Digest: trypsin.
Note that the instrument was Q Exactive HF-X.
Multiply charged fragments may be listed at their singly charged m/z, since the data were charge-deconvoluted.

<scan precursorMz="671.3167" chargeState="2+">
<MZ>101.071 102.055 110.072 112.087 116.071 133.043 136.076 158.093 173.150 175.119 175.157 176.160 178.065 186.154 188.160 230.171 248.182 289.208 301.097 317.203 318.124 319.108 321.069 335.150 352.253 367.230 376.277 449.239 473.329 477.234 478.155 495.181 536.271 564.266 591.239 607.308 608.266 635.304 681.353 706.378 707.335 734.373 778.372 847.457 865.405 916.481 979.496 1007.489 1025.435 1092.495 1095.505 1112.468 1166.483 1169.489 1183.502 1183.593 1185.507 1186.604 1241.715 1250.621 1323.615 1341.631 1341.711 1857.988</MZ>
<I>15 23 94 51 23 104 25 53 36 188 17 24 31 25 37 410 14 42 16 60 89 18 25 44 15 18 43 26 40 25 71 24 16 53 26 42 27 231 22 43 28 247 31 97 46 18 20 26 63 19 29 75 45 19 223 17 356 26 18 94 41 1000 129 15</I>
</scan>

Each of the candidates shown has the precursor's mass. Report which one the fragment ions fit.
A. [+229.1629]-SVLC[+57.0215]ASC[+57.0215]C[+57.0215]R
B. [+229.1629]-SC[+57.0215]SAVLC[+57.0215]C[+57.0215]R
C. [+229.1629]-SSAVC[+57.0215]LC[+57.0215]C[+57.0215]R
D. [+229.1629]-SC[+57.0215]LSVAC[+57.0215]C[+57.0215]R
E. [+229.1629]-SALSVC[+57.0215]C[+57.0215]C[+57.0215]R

It's B: [+229.1629]-SC[+57.0215]SAVLC[+57.0215]C[+57.0215]R. Matched b and y ion counts: 7 for A, 15 for B, 9 for C, 9 for D and 7 for E.

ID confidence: 99%
Marked peaks:
Imm-R-NH3 112.087
Imm-C(cam) 133.043
y1-NH3 158.093
y1 175.119
intact tag 230.171
a1 289.208
C[+57.0215]SA-H2O internal 301.097
b1 317.203
y2-NH3 318.124
C[+57.0215]SA internal 319.108
y2 335.150
a2 449.239
b2 477.234
y3-NH3 478.155
y3 495.181
a3 536.271
b3 564.266
y4-NH3 591.239
a4 607.308
y4 608.266
b4 635.304
a5 706.378
y5 707.335
b5 734.373
y6 778.372
b6 847.457
y7 865.405
a7 979.496
b7 1007.489
y8 1025.435
parent 1341.631